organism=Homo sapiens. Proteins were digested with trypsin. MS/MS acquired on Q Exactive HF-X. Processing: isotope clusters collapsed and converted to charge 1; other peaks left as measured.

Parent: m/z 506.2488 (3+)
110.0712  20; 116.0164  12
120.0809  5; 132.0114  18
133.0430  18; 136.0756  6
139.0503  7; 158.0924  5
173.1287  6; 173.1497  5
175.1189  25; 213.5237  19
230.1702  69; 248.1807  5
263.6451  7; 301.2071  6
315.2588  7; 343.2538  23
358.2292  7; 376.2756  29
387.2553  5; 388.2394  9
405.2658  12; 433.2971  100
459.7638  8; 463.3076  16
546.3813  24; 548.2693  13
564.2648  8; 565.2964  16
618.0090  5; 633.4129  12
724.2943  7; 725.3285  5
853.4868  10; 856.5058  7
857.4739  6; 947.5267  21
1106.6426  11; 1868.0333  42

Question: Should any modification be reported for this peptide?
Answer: Yes. The peptide carries the following: a TMT 6/10/11-plex tag on the N-terminus, carbamidomethylation on C3, carbamidomethylation on C4, carbamidomethylation on C5 and a TMT 6/10/11-plex tag on K9.

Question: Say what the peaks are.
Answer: 433.30 (y(2)), 230.17 (intact tag), 376.28 (y(1)), 546.38 (y(3)), 133.04 (imm(C(cam))), 633.41 (y(4)), 564.26 (b(3)), 724.29 (b(4))

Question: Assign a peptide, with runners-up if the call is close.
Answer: (tmt)-SSC(cam)C(cam)C(cam)SLGK(tmt)
Confidence: confident
Other contenders: nothing close

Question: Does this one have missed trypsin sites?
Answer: The peptide contains none.